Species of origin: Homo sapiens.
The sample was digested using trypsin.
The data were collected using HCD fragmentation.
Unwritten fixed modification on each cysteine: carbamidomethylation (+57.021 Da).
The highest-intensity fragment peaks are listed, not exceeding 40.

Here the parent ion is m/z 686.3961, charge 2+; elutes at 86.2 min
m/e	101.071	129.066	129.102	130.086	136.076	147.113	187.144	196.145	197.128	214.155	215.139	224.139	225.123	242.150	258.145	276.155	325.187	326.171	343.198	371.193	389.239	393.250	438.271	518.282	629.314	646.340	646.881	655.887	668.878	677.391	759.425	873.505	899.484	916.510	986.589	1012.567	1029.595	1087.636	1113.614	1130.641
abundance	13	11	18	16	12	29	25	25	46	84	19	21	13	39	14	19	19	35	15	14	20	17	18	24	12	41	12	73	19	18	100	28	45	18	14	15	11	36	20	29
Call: QLTLR(cit)IQELEK
Certainty: high, 99%
PTMs: citrullination on R5 | Theoretical neutral mass: 1370.7769 Da | Mass error: +0.5 ppm | Bonds covered: 9 of 10 | Species: Homo sapiens | Precursor neutral mass: 1370.778 Da | Residues the ladder does not order: Q1-L2
Labelled peaks: {"101.071": "a1", "129.102": "y1-H2O", "130.086": "y1-NH3", "147.113": "y1", "187.144": "internal LT-CO", "197.128": "internal LT-H2O", "214.155": "a2", "215.139": "internal LT", "224.139": "b2-H2O", "225.123": "b2-NH3", "242.150": "b2", "258.145": "y2-H2O", "276.155": "y2", "325.187": "b3-H2O", "326.171": "b3-NH3", "343.198": "b3", "371.193": "internal IQE", "389.239": "y3", "438.271": "b4-H2O", "518.282": "y4", "629.314": "y5-NH3", "646.340": "y5", "677.391": "parent-H2O(2+)", "759.425": "y6", "899.484": "y7-NH3", "916.510": "y7", "1012.567": "y8-NH3", "1029.595": "y8", "1113.614": "y9-NH3", "1130.641": "y9"}